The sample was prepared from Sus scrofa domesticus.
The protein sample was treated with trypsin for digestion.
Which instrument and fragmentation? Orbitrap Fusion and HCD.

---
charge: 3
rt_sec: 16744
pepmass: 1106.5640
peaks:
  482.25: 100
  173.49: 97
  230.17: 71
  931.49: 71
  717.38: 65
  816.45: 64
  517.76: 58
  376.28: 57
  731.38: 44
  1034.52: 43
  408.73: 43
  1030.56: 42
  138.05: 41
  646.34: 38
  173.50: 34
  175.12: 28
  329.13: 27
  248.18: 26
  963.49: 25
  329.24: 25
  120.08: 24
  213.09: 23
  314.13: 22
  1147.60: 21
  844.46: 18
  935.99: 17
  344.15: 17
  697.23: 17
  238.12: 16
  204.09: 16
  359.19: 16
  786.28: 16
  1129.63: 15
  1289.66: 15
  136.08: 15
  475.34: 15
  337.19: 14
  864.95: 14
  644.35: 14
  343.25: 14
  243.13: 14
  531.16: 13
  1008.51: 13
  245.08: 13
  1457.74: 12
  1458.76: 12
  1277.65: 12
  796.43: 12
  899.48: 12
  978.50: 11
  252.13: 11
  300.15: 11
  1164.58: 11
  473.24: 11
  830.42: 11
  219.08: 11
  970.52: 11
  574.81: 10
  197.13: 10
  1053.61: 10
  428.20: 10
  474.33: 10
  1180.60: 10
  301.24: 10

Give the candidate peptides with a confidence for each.
  (+229.16)-MGVEAVM(+15.99)ALLEGTPDTPAC(+57.02)VVSLSGNQAVR: 99%

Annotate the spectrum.
  175.12 y1
  230.17 tag ion
  300.15 internal VEA
  314.13 internal TPD
  329.13 internal PAC(+57.02)
  428.20 internal PAC(+57.02)V
  644.35 y6
  646.34 b4
  717.38 b5
  731.38 y7
  816.45 b6
  844.46 y8
  899.48 b7-CH4SO
  931.49 y9
  963.49 b7
  970.52 b8-CH4SO
  1030.56 y10
  1034.52 b8
  1129.63 y11
  1147.60 b9
  1289.66 y12

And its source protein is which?
ATP-dependent 6-phosphofructokinase, muscle type (PFKM, Q2HYU2), residues 316 to 345; it is shared, with other genes numbering 3.

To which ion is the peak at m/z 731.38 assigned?
You are looking at y7 at m/z 731.38, which corresponds to the last 7 residues (SGNQAVR), charge 1+.

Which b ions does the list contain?
b4, b5, b6, b7, b8 and b9.

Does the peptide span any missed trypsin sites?
No.